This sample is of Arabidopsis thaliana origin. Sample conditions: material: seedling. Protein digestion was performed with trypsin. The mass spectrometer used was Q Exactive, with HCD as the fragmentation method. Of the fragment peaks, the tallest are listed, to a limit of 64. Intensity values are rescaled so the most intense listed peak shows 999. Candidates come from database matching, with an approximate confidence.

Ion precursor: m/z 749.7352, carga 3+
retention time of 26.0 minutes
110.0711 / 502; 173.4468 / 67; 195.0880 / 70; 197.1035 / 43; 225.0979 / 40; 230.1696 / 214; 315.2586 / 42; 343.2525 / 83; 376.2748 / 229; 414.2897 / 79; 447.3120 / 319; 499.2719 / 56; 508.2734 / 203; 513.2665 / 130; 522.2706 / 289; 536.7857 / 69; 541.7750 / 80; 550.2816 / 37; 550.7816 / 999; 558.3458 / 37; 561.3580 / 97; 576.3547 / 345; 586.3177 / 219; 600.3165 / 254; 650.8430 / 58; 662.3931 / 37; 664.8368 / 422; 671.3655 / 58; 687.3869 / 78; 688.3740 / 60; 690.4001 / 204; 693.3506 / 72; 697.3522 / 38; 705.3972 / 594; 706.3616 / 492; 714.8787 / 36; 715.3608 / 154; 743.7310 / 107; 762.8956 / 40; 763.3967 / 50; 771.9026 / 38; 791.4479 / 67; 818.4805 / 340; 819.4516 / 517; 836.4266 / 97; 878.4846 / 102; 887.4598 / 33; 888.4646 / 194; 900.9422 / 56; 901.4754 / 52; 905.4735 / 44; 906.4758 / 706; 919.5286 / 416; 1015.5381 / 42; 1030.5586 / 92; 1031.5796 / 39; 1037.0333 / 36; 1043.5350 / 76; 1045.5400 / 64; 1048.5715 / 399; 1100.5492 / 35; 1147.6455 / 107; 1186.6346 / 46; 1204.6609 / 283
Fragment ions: 376.2748 y1, 447.3120 y2, 576.3547 y3, 705.3972 y4, 818.4805 y5, 919.5286 y6, 1048.5715 y7, 1147.6455 y8, 1204.6609 y9, 671.3655 y10++, 714.8787 y11++, 343.2525 b1, 414.2897 b2, 561.3580 b3, 690.4001 b4, 819.4516 b5, 906.4758 b6, 1043.5350 b7, 522.2706 b7++, 1100.5492 b8, 550.7816 b8++, 600.3165 b9++, 664.8368 b10++, 715.3608 b11++, 771.9026 b12++, 836.4266 b13++, 900.9422 b14++, 558.3458 y3-H2O, 687.3869 y4-H2O, 688.3740 y4-NH3, 1030.5586 y7-H2O, 888.4646 b6-H2O, 513.2665 b7-H2O++, 541.7750 b8-H2O++, 706.3616 b11-H2O++, 762.8956 b12-H2O++, 315.2586 a1, 791.4479 a5, 878.4846 a6, 1015.5381 a7, 743.7310 p-H2O+++, 195.0880 int. HG, 197.1035 int. SH-CO, 225.0979 int. SH, 110.0711 immonium H, 230.1696 intact tag, 763.3967 b12-H2O++ iso1
Likeliest peptide: (+229.16)-LAFEESHGVETLEEAK(+229.16)
Match confidence: 99%
Alternative assignments: none in contention
Modifications: a TMT 6/10/11-plex tag on the N-terminus and a TMT 6/10/11-plex tag on K16
Formula: C94[13C]8H161N21[15N]2O33
Monoisotopic mass: 2246.1836 Da
Precursor mass error: +0.1 ppm
Intensity explained: 89%
Bonds covered: 15 of 15
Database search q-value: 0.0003
Precursor neutral mass: 2246.184 Da
Residues the ladder does not order: none